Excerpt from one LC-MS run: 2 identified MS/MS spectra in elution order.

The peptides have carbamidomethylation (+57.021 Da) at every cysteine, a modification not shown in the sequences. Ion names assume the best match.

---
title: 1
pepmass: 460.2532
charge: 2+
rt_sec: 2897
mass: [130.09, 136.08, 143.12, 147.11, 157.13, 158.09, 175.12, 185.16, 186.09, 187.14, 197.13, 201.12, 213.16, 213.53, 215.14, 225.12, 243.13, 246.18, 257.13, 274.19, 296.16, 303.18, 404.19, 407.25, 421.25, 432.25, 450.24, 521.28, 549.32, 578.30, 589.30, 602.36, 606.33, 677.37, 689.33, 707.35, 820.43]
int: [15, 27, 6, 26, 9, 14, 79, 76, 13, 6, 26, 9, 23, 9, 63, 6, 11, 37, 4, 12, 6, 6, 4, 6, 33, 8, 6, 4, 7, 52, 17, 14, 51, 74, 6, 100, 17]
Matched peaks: 175.12 y1 +R | 303.18 y3 +GA | 450.24 y4 +F | 521.28 y5 +A | 578.30 y6 +G | 707.35 y7 +E | 820.43 y8 +L | 213.16 b2 +VL | 158.09 y1-NH3 | 689.33 y7-H2O | 185.16 a2 | 215.14 internal LE-CO | 225.12 internal LE-H2O | 243.13 internal LE
Peptide: VLEGAFGAR (99%)
Precursor error: -0.5 ppm; Intensity explained: 53%

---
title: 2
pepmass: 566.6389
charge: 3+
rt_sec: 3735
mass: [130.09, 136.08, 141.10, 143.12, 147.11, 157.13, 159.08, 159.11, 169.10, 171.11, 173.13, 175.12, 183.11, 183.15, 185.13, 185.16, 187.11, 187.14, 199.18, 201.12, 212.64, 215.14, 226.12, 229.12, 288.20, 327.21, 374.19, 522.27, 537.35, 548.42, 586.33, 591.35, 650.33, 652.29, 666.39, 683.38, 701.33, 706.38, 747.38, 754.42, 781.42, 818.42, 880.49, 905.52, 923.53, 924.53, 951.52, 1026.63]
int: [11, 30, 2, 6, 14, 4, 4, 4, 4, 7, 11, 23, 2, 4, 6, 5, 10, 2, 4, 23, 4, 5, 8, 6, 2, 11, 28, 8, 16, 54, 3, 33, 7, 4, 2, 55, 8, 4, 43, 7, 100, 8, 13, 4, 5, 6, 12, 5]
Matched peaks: 175.12 y1 +R | 288.20 y2 +L | 522.27 y4 +SM[+15.9949] | 650.33 y5 +Q | 747.38 y6 +P | 374.19 y6++ | 818.42 y7 +A | 327.21 b3 +RGL | 212.64 b4++ +P | 537.35 b5 +L | 666.39 b6 +E | 781.42 b7 +D | 880.49 b8 +V | 951.52 b9 +A | 586.33 y5-CH4SO | 683.38 y6-CH4SO | 754.42 y7-CH4SO | 923.53 a9 | 141.10 internal AP-CO | 143.12 internal GL-CO | 169.10 internal AP | 171.11 internal GL | 226.12 internal PQ
Peptide: RGLPLEDVAPQSM[+15.9949]LR (99%)
Precursor error: +1.1 ppm; Intensity explained: 59%

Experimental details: The proteins were cleaved with trypsin. Data were collected on Q Exactive.